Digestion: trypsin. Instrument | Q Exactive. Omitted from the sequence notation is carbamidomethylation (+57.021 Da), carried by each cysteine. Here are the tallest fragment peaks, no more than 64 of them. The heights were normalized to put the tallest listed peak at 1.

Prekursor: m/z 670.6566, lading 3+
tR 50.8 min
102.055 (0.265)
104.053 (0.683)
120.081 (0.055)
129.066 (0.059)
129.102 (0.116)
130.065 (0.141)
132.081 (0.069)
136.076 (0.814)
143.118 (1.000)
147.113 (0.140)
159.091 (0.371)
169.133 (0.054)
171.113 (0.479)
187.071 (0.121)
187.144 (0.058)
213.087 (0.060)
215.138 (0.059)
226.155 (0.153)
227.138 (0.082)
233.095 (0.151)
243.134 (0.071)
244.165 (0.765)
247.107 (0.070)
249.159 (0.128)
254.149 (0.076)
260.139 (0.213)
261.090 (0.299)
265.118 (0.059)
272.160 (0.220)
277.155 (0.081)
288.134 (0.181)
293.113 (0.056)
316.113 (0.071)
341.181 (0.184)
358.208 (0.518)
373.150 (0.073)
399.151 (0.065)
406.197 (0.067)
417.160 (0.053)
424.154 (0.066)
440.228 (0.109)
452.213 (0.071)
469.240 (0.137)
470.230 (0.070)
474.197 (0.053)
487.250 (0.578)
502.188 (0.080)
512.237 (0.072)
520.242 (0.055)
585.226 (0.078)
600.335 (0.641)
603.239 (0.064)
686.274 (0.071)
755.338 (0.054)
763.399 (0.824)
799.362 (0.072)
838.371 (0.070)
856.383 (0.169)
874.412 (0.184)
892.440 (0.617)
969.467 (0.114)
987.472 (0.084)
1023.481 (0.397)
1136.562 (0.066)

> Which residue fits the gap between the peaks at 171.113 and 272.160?
Gap 101.047: threonine (T), residue mass 101.048.

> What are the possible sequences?
GITWGEETLMEYLENPK [confident]

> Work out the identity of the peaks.
147.113 (y1), 244.165 (y2), 358.208 (y3), 487.250 (y4), 600.335 (y5), 763.399 (y6), 892.440 (y7), 1023.481 (y8), 1136.562 (y9), 171.113 (b2), 272.160 (b3), 987.472 (b9), 129.102 (y1-H2O), 226.155 (y2-H2O), 227.138 (y2-NH3), 341.181 (y3-NH3), 469.240 (y4-H2O), 254.149 (b3-H2O), 440.228 (b4-H2O), 755.338 (b7-H2O), 856.383 (b8-H2O), 969.467 (b9-H2O), 143.118 (a2), 187.071 (int GE), 187.144 (int IT-CO), 215.138 (int IT), 233.095 (int ME-CO), 243.134 (int LE), 249.159 (int YL-CO), 260.139 (int TW-CO), 261.090 (int ME), 265.118 (int EY-CO), 277.155 (int YL), 288.134 (int TW), 293.113 (int EY), 316.113 (int GEE), 373.150 (int WGE), 406.197 (int EYL), 417.160 (int GEET), 424.154 (int MEY), 474.197 (int TWGE), 520.242 (int YLEN), 102.055 (E immonium), 104.053 (M immonium), 136.076 (Y immonium), 159.091 (W immonium)

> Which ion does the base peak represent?
Peak m/z 143.118 -> a2: the first 2 residues (GI), charge 1+, minus CO.

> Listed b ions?
b2, b3 and b9.

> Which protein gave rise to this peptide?
Cytochrome c (CYCS, P62894, Bos taurus), residues 57 to 73.